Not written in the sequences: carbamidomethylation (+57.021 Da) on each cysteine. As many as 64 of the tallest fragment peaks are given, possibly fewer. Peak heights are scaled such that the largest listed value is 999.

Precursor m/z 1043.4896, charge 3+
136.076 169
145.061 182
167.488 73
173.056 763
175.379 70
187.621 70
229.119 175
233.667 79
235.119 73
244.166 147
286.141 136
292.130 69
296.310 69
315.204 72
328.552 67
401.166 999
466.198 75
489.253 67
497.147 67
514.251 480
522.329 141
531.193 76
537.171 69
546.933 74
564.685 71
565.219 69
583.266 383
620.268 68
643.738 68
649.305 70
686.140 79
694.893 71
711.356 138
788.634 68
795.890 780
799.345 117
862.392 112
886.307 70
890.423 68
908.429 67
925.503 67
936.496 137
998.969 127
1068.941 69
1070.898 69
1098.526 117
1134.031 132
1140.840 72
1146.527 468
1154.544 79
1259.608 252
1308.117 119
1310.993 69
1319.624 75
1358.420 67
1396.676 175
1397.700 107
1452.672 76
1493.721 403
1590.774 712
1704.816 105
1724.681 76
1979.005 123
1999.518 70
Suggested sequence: (carb)-EIDLYQGAAQYENPPHIYALTDNMYR, probability 99%
Chemical formula: C139H202N36O45S; Theoretical neutral mass: 3127.4345 Da; Error: +4.0 ppm; Cleavages seen: 16 of 25; Source protein: Unconventional myosin-If (MYO1F, O00160); Taxon: Homo sapiens
Interpreted peaks:
imm(Y)	136.076
a1+	145.061
b1+	173.056
internal ID	229.119
y3++	235.119
b2+	286.141
internal YQ	292.130
b3+	401.166
b4+	514.251
y4+	583.266
y13++	795.890
y6+	799.345
b7+	862.392
y15-H2O++	908.429
y16++	998.969
y18++	1098.526
y19++	1134.031
y9+	1146.527
y10+	1259.608
y22++	1308.117
y11+	1396.676
y12+	1493.721
y13+	1590.774
y14+	1704.816

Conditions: This one is from Homo sapiens. Conditions of this sample: clinical group: histologically normal; time: adult; material: CD4+ T cells; extract: basic reversed-phase peptide fractionation; method: basic reversed-phase fractionation, LTQ Orbitrap Elite; fraction: 12. Proteolytic enzyme: trypsin. Fragmentation | HCD.